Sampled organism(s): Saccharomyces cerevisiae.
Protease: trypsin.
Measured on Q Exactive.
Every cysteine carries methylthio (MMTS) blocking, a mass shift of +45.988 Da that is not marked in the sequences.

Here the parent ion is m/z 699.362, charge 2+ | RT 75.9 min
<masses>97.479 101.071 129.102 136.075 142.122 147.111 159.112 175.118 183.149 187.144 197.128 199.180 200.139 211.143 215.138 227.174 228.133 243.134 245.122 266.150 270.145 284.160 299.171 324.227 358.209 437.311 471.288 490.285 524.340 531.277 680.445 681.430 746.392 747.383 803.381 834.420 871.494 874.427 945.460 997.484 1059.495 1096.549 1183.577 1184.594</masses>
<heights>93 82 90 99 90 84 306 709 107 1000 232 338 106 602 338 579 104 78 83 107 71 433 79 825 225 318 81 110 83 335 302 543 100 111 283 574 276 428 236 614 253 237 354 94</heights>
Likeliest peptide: LTSVYSQELTEK (high, 99%)
PTMs: none
Cleavages seen: 7 of 11
Protein's organism: Saccharomyces cerevisiae
Neutral mass: 1396.709 Da
Stretches of unproven order: L1-T2, Q7-E8, L9-E11
Matched peaks: y1 +K 147.111, y4 +LTE 490.285, y6 +QE 747.383, y7 +S 834.420, y8 +Y 997.484, y9 +V 1096.549, y10 +S 1183.577, b2 +LT 215.138, y1-H2O 129.102, b2-H2O 197.128, b3-H2O 284.160, a2 187.144, immonium Q 101.071, immonium Y 136.075